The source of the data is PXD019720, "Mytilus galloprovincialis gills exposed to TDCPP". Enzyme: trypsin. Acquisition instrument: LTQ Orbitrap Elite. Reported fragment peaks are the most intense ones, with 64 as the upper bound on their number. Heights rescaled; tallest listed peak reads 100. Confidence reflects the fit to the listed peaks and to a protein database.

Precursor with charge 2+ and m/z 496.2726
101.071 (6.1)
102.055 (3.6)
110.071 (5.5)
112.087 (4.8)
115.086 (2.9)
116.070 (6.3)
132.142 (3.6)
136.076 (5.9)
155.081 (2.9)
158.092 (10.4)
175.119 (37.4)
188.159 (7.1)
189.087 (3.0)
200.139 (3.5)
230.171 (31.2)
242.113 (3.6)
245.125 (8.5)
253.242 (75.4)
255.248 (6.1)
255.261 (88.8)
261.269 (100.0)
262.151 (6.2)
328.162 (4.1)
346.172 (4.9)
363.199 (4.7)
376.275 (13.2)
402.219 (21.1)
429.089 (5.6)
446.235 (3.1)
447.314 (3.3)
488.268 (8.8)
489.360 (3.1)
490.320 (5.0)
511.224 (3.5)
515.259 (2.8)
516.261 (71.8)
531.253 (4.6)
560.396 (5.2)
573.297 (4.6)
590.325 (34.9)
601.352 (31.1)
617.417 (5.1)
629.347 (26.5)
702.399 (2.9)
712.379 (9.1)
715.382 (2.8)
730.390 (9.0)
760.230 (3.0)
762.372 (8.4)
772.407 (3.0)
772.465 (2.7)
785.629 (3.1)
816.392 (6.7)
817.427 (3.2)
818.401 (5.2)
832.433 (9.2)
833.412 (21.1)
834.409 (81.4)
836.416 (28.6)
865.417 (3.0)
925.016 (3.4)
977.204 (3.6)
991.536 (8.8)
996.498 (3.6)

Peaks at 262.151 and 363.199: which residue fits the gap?
Measured gap 101.048 versus residue mass 101.048: a match to threonine (T).

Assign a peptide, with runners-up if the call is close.
[+229.1629]-GDNITSR
ID confidence: 95%

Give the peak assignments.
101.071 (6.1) ?
102.055 (3.6) ?
110.071 (5.5) ?
112.087 (4.8) imm(R-NH3)
115.086 (2.9) ?
116.070 (6.3) ?
132.142 (3.6) ?
136.076 (5.9) ?
155.081 (2.9) ?
158.092 (10.4) y1-NH3
175.119 (37.4) y1
188.159 (7.1) ?
189.087 (3.0) ?
200.139 (3.5) ?
230.171 (31.2) cleaved tag
242.113 (3.6) ?
245.125 (8.5) y2-NH3
253.242 (75.4) ?
255.248 (6.1) ?
255.261 (88.8) ?
261.269 (100.0) ?
262.151 (6.2) y2
328.162 (4.1) ?
346.172 (4.9) y3-NH3
363.199 (4.7) y3
376.275 (13.2) ?
402.219 (21.1) b2
429.089 (5.6) ?
446.235 (3.1) ?
447.314 (3.3) ?
488.268 (8.8) a3
489.360 (3.1) ?
490.320 (5.0) ?
511.224 (3.5) ?
515.259 (2.8) ?
516.261 (71.8) b3
531.253 (4.6) ?
560.396 (5.2) ?
573.297 (4.6) y5-NH3
590.325 (34.9) y5
601.352 (31.1) a4
617.417 (5.1) ?
629.347 (26.5) b4
702.399 (2.9) a5
712.379 (9.1) b5-H2O
715.382 (2.8) ?
730.390 (9.0) b5
760.230 (3.0) ?
762.372 (8.4) ?
772.407 (3.0) ?
772.465 (2.7) ?
785.629 (3.1) ?
816.392 (6.7) ?
817.427 (3.2) b6
818.401 (5.2) ?
832.433 (9.2) ?
833.412 (21.1) ?
834.409 (81.4) ?
836.416 (28.6) ?
865.417 (3.0) ?
925.016 (3.4) ?
977.204 (3.6) ?
991.536 (8.8) parent
996.498 (3.6) ?

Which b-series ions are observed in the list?
b2, b3, b4, b5 and b6.

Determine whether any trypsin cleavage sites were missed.
No missed cleavages.

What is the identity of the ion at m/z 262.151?
m/z 262.151 represents y2, namely the last 2 residues (SR), charge 1+.